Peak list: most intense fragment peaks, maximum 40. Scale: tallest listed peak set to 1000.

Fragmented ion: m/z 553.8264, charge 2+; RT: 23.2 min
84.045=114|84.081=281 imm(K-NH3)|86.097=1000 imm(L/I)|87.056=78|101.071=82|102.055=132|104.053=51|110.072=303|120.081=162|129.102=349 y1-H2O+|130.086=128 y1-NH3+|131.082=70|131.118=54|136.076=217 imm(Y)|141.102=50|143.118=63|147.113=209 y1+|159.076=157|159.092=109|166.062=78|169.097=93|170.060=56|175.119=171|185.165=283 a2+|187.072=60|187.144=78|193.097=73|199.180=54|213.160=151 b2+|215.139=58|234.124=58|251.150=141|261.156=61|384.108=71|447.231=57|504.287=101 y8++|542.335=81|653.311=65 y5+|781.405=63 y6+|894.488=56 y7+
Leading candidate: VLLKDDLYK [0.99]
Modifications: none
Molecular formula: C52H87N11O15
Precursor error: -0.1 ppm
Intensity explained: 53%
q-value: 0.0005
Observed mass: 1105.638 Da

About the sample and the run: Digestion was done with trypsin. Acquisition instrument: Q Exactive.